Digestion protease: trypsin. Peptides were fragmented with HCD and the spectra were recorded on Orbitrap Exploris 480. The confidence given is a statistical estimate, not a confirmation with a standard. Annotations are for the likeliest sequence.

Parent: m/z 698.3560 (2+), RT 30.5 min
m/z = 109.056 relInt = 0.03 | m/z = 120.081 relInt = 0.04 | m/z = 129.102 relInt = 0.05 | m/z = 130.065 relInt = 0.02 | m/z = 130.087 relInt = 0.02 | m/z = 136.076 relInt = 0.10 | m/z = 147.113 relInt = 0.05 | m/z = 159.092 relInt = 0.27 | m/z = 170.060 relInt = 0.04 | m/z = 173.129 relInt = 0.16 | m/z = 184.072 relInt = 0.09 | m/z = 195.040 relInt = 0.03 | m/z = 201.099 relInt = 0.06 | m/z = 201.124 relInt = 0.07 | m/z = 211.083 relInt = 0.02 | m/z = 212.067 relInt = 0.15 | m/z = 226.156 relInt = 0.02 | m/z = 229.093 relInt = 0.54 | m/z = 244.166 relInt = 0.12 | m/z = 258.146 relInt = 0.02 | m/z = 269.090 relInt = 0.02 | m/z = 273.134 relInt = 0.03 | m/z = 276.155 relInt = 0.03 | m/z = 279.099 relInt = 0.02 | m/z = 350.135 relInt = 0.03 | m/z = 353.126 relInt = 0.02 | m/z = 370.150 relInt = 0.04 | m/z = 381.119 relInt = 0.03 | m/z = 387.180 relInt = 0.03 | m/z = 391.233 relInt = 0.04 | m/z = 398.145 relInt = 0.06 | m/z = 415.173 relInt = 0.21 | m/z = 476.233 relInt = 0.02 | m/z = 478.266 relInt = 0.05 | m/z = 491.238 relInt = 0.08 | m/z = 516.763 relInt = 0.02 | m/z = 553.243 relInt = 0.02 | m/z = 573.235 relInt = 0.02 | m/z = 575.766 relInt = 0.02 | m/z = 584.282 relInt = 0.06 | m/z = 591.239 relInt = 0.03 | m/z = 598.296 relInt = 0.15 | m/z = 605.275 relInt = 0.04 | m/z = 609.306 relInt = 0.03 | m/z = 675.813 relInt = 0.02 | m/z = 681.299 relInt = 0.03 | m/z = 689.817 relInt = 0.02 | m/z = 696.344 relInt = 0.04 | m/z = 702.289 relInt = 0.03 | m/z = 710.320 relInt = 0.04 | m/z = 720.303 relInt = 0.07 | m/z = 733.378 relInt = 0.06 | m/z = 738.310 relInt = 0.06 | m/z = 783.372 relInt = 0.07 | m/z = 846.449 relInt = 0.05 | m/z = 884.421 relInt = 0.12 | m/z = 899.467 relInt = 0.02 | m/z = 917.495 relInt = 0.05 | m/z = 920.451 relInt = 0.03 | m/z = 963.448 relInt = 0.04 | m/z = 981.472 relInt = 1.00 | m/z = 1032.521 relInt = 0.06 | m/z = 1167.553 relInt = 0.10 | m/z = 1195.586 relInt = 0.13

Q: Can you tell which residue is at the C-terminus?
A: It is lysine (K).

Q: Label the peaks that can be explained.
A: 129.10 = y1-H2O | 130.09 = y1-NH3 | 136.08 = Imm-Y | 147.11 = y1 | 173.13 = a2 | 201.12 = b2 | 258.15 = y2-H2O | 276.16 = y2 | 350.14 = internal YDA | 476.23 = y4 | 516.76 = y9++ | 598.30 = y10++ | 605.28 = y5 | 733.38 = y6 | 846.45 = y7 | 917.50 = y8 | 1032.52 = y9 | 1195.59 = y10

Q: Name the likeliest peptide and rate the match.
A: SIYDAIKEAEEK
Chance of being right: 99%
Other possibilities: none
Another precursor seems to contribute: NNWPTSSMSFPK, charge 2, m/z 698.32; its peaks: 229.09 = b2 | 244.17 = y2 | 391.23 = y3 | 415.17 = b3 | 478.27 = y4 | 609.31 = y5 | 783.37 = y7 | 884.42 = y8 | 981.47 = y9 | 1167.55 = y10